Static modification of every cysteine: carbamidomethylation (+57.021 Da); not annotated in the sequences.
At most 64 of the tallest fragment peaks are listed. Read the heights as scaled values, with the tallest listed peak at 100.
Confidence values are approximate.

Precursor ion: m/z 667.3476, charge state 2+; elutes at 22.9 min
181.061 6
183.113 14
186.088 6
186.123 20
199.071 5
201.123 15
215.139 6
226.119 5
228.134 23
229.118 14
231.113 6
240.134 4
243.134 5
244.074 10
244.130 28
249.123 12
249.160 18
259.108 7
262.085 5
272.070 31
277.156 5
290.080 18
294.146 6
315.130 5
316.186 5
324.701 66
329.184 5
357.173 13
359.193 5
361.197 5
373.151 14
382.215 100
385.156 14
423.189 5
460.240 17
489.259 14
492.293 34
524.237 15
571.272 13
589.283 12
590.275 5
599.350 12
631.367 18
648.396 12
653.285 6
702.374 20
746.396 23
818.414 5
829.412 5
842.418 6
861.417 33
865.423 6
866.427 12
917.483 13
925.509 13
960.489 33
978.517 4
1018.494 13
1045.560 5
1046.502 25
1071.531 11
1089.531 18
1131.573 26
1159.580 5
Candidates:
  AGVEVDDRGFIR - 0.99
Modifications: none; Calculated mass: 1332.6786 Da; Backbone bonds with an ion: 7 of 11; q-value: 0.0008; Residues the ladder does not order: A1-V3, V5-D6, G9-F10
Peak assignments:
181.061 6 n/a
183.113 14 n/a
186.088 6 n/a
186.123 20 n/a
199.071 5 n/a
201.123 15 n/a
215.139 6 n/a
226.119 5 n/a
228.134 23 b(3)
229.118 14 n/a
231.113 6 n/a
240.134 4 n/a
243.134 5 n/a
244.074 10 n/a
244.130 28 n/a
249.123 12 n/a
249.160 18 n/a
259.108 7 n/a
262.085 5 n/a
272.070 31 n/a
277.156 5 n/a
290.080 18 n/a
294.146 6 n/a
315.130 5 n/a
316.186 5 n/a
324.701 66 n/a
329.184 5 a(4)
357.173 13 b(4)
359.193 5 n/a
361.197 5 internal RGF
373.151 14 n/a
382.215 100 y(6)²⁺
385.156 14 n/a
423.189 5 n/a
460.240 17 n/a
489.259 14 y(8)²⁺
492.293 34 y(4)
524.237 15 n/a
571.272 13 b(6)
589.283 12 n/a
590.275 5 n/a
599.350 12 n/a
631.367 18 y(5)-NH3
648.396 12 y(5)
653.285 6 n/a
702.374 20 n/a
746.396 23 y(6)-NH3
818.414 5 n/a
829.412 5 n/a
842.418 6 n/a
861.417 33 y(7)-NH3
865.423 6 n/a
866.427 12 n/a
917.483 13 n/a
925.509 13 n/a
960.489 33 y(8)-NH3
978.517 4 n/a
1018.494 13 a(10)
1045.560 5 n/a
1046.502 25 b(10)
1071.531 11 n/a
1089.531 18 y(9)-NH3
1131.573 26 a(11)
1159.580 5 b(11)

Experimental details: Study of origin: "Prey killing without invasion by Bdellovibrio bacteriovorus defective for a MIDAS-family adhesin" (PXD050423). Sample details: organism: Escherichia coli prey with Bdellovibrio bacteriovorus predator; strain: B. bacteriovorus HD100 Δbd0875 on E. coli S17-1; material: empty bdelloplasts enriched by Percoll gradient; genotype: predator deletion of bd0875 (MIDAS adhesin). Enzyme: trypsin. The measurements used Q Exactive as the mass spectrometer and HCD for fragmentation.